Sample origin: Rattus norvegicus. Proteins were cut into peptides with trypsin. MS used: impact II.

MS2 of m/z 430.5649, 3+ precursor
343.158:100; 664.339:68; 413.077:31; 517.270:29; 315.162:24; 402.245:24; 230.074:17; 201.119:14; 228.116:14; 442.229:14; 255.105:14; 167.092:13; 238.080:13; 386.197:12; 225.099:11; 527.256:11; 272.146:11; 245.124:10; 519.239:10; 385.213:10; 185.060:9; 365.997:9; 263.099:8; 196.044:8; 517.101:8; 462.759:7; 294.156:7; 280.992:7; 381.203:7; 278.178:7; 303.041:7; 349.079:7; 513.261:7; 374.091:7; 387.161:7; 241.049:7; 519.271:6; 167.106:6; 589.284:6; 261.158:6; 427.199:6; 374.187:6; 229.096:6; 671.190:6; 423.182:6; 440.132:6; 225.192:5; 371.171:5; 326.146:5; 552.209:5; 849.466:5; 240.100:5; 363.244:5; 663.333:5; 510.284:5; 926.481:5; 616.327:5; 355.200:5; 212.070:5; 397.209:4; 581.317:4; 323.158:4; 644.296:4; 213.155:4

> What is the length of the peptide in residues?
Number of residues: 11.

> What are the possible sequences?
DNLVAIFDINR
Estimated confidence: firm, 99%

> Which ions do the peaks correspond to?
b(2)-18 at 212.070 | b(2) at 230.074 | internal IF at 261.158 | internal FD at 263.099 | a(3) at 315.162 | b(3) at 343.158 | y(3)-17 at 385.213 | y(3) at 402.245 | b(4) at 442.229 | b(5) at 513.261 | y(4) at 517.270 | y(5) at 664.339

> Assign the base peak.
m/z 343.158 corresponds to b(3), i.e. the first 3 residues (DNL), charge 1+.

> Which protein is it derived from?
Transketolase (Tkt, P50137), residues 176 to 186.